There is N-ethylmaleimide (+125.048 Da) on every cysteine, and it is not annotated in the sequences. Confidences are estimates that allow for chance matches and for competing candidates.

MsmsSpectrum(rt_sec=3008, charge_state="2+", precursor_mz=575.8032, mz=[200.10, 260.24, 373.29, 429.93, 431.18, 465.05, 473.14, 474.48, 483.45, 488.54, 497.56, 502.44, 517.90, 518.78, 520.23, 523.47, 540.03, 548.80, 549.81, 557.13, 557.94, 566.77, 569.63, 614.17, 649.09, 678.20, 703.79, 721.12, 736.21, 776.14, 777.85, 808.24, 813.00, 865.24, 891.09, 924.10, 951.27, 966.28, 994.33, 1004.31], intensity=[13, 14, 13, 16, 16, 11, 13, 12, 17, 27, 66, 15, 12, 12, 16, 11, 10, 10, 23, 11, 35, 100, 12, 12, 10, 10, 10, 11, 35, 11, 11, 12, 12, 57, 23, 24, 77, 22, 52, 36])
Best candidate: GVEESEFILK
Probability: 99%
Runners-up: none in contention
Mods: none
Precursor error: +0.1 ppm
Residues whose order the peaks leave open: G1-V2
Ion assignments:
y2	260.24
y3	373.29
y8^2+	497.56
y4	520.23
p-H2O^2+	566.77
y5	649.09
y6	736.21
y7	865.24
b8	891.09
y8	994.33
b9	1004.31

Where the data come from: The proteins were cleaved with trypsin. Fragment spectra were generated by CID and measured on Orbitrap Fusion Lumos. Fragment tolerance: 0.5 m/z.